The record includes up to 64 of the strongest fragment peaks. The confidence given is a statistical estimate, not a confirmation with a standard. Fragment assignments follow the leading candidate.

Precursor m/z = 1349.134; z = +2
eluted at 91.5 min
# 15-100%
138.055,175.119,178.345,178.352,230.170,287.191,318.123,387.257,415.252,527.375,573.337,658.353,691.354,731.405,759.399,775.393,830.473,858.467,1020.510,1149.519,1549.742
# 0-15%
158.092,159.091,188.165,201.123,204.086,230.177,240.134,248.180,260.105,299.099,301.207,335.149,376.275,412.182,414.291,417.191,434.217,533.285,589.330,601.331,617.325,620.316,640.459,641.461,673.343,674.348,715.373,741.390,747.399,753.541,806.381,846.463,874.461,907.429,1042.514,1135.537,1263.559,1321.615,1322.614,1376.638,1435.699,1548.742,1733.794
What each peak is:
175.119	y1 +R
335.149	y2 +C(+57.02)
434.217	y3 +V
533.285	y4 +V
620.316	y5 +S
691.354	y6 +A
806.381	y7 +D
907.429	y8 +T
1020.510	y9 +L
1135.537	y10 +D
1321.615	y11 +W
1548.742	y13 +NL
287.191	b1 +(+229.16)-G
415.252	b2 +Q
617.325	b3 +W(+15.99)
674.348	b4 +G
775.393	b5 +T
874.461	b6 +V
1149.519	b8 +C(+57.02)D
1263.559	b9 +N
1376.638	b10 +L
158.092	y1-NH3
318.123	y2-NH3
417.191	y3-NH3
673.343	y6-H2O
387.257	a2
589.330	a3
747.399	a5
846.463	a6
201.123	int TV
260.105	int VC(+57.02)
159.091	imm W
230.170	cleaved tag
1322.614	y11 isotope
1549.742	y13 isotope
Proposed sequence: (+229.16)-GQW(+15.99)GTVC(+57.02)DNLWDLTDASVVC(+57.02)R
ID confidence: weak
Observed mass: 2696.253 Da

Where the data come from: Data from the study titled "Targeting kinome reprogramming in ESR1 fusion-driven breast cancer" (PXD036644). Organisms in this study: Homo sapiens and Mus musculus. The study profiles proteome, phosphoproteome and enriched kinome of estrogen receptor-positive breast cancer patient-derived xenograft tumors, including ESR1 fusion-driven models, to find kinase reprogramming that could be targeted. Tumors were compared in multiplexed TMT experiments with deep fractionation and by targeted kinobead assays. Cryo-pulverized tumors lysed in 8M urea, LysC/trypsin digested, TMT11 labelled, high-pH RP fractionated (96 to 25 fractions); Fe-NTA phosphopeptide enrichment; Easy-nLC 1200 with Orbitrap Fusion Lumos, HCD. Conditions of this sample: material: patient-derived xenograft tumor; clinical group: ER-positive breast cancer; fraction: 04. The peptides result from digestion with trypsin. Dissociation method: HCD.